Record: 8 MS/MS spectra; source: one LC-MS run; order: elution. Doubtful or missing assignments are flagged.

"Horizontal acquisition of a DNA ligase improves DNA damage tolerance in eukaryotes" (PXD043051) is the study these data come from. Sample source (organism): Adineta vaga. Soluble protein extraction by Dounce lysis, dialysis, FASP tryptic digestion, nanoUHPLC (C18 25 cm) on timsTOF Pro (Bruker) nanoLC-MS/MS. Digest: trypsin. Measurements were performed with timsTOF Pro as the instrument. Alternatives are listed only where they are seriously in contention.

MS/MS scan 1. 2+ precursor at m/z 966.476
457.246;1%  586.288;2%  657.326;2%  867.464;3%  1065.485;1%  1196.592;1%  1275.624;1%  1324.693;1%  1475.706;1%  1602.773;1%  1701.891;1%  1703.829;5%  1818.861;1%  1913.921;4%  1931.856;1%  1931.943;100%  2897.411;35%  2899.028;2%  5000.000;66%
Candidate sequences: {"LDTYDKNTNPIAEFYK": "good"}
Monoisotopic mass: 1930.9313 Da | Intensity explained: 53% | Order taken from the database: Y4-D5, N7-N9, P10-I11, F14-K16
Labelled peaks:
1931.94 → parent
1703.83 → y14
867.46 → y7
657.33 → y5
586.29 → y4
1602.77 → y13
1065.49 → b9
1475.71 → b13
457.25 → y3
1324.69 → y11
1275.62 → b11
1196.59 → y10
1818.86 → y15

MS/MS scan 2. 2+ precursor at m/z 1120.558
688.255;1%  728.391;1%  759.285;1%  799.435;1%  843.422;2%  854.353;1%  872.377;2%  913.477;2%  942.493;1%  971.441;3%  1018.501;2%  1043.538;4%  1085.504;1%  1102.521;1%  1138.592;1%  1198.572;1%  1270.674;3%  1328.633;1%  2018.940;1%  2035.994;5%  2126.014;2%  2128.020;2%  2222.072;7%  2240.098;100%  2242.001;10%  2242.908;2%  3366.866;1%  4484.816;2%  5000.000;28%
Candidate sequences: {"NDAGDSQALVNLTVDAEVSPPK": "good"}
Monoisotopic mass: 2239.0968 Da | Intensity explained: 59% | Order taken from the database: N1-Q7, T13-K22
Labelled peaks:
2240.10 → parent
971.44 → b10
872.38 → b9
1138.59 → y11-NH3
688.26 → b7
759.29 → b8
854.35 → b9-H2O
1198.57 → b12
1085.50 → b11

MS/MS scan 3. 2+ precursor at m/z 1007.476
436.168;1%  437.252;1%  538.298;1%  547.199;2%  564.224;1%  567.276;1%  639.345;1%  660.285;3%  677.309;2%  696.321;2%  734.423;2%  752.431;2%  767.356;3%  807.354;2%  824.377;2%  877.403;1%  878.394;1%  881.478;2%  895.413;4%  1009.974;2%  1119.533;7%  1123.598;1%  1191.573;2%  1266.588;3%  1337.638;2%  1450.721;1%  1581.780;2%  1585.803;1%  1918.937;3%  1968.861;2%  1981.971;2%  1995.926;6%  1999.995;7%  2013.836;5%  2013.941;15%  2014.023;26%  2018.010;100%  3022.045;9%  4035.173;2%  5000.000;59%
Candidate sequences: {"QC[Carbamidomethyl]FQLFAPQGYVDTPDK": "good"}
Monoisotopic mass: 2012.9302 Da | Intensity explained: 15% | Order taken from the database: Q1-F3, P8-K17
Labelled peaks:
2013.94 → parent
1119.53 → y10
895.41 → b7
660.29 → b5-NH3
547.20 → b4-NH3
677.31 → b5
1337.64 → y12
824.38 → b6
807.35 → b6-NH3
877.40 → b7-H2O
436.17 → b3
564.22 → b4
1450.72 → y13
878.39 → b7-NH3

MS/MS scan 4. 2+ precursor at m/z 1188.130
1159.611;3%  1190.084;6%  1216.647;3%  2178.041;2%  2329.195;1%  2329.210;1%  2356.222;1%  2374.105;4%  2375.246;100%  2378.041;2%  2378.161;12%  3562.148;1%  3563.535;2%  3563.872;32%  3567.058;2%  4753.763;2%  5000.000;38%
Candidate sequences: {"DKGGINYQALVPQTSLDLDTVK": "tentative"}
Labelled peaks:
2375.25 → parent
1159.61 → b11
1216.65 → y11

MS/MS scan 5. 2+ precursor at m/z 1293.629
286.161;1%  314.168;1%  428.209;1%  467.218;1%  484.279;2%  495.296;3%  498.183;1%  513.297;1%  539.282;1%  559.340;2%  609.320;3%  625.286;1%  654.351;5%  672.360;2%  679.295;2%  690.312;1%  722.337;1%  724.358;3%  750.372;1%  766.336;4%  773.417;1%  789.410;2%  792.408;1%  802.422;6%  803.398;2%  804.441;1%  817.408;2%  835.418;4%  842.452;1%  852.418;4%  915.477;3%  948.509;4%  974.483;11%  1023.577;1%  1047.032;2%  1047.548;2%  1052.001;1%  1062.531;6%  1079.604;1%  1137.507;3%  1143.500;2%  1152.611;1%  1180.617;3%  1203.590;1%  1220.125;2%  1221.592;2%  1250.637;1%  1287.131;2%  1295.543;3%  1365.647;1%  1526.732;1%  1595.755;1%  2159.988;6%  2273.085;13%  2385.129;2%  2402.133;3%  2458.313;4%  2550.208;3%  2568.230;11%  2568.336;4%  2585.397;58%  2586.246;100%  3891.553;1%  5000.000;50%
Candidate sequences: {"AIELGSTYIDSADIYGDNEELIGK": "firm"}
Monoisotopic mass: 2585.2385 Da | Intensity explained: 45% | Order taken from the database: A1-I2, S6-T7, D10-A12, I14-Y15, G16-D17, N18-E19, E20-K24
Labelled peaks:
2586.25 → parent
2273.09 → y21
974.48 → y9
802.42 → y7
2159.99 → y20
654.35 → b7-H2O
948.51 → b9
835.42 → b8
2402.13 → y22
2385.13 → y22-NH3
1221.59 → b12
817.41 → b8-H2O
672.36 → b7
559.34 → y5
484.28 → b5
1052.00 → y19 2+
1203.59 → b12-H2O
314.17 → b3
1365.65 → y12
1250.64 → y11

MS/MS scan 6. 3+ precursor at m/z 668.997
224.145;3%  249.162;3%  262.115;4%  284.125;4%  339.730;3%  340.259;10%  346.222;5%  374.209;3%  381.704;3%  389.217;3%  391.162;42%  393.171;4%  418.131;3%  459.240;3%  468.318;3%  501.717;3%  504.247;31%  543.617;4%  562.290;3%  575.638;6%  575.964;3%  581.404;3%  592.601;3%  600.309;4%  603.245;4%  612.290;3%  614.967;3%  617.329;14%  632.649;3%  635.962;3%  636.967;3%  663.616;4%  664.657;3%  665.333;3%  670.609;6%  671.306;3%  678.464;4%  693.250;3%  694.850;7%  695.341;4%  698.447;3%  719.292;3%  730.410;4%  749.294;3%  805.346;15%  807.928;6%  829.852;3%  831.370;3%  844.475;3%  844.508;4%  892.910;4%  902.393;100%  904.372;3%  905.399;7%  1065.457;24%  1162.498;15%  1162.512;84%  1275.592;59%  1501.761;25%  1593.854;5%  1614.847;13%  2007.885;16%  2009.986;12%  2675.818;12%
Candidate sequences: {"DFQLLILPYPGC[Carbamidomethyl]EHFR": "good"}
Monoisotopic mass: 2003.9928 Da | Intensity explained: 69% | Order taken from the database: D1-Q3, G11-E13, H14-R16
Labelled peaks:
902.39 → y7
1162.51 → y9
1275.59 → y10
391.16 → b3
504.25 → b4
1501.76 → y12
1065.46 → y8
805.35 → y6
617.33 → b5
1614.85 → y13
340.26 → int(LLI)
694.85 → y11 2+
807.93 → y13 2+
600.31 → b5-NH3
730.41 → b6
459.24 → y3
374.21 → int(LPY)
468.32 → int(QLLI)
389.22 → int(FQL)

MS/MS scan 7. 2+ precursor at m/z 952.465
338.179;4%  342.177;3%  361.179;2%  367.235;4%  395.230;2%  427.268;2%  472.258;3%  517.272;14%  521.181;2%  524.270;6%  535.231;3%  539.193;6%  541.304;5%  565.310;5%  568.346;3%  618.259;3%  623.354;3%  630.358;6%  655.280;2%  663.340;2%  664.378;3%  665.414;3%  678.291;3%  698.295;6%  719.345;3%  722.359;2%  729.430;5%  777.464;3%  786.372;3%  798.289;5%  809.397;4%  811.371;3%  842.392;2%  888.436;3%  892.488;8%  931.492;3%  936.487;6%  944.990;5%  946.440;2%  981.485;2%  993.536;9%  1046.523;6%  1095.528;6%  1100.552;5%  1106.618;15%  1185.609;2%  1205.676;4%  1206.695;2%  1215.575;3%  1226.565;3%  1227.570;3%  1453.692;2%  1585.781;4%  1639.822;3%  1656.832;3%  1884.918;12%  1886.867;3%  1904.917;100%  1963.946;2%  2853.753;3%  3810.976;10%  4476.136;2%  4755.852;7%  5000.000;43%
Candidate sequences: {"SC[Carbamidomethyl]AGYC[Carbamidomethyl]VLTYVLGVADR": "fair", "SC[Carbamidomethyl]AGYC[Carbamidomethyl]VITYVLGVADR": "speculative"}
Mass alone cannot separate the I and L versions.
Labelled peaks, assuming the first:
1106.62 → y10
517.27 → y5
993.54 → y9
892.49 → y8
630.36 → y6
539.19 → b5
729.43 → y7
798.29 → b7
1585.78 → y14
1205.68 → y11
1639.82 → y15-NH3
1656.83 → y15
521.18 → b5-H2O
361.18 → y3
Probably co-isolated: QLGIEFDYC[Carbamidomethyl]LVNLYR, 2+, precursor 951.98. Ions: y2 338.18, y4 565.31, y5 664.38, y6 777.46, y8 1100.55, y9 1215.58

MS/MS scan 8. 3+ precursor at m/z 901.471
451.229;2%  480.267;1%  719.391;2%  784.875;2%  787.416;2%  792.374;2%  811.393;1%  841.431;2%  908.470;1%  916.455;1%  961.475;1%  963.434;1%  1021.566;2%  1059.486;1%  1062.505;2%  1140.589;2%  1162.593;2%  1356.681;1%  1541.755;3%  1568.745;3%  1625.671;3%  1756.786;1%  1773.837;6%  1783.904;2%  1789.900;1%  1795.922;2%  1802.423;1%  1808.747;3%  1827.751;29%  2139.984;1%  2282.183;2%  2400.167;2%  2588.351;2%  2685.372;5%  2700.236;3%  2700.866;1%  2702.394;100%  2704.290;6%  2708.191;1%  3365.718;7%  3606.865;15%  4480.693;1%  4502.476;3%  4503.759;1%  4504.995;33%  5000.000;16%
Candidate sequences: {"DSNRDDVFIAANHLLIQTDYLLR": "tentative"}
Labelled peaks:
2702.39 → parent
1568.75 → b14
841.43 → b15 2+
784.88 → b14 2+
1021.57 → y8
1062.51 → b9
908.47 → y7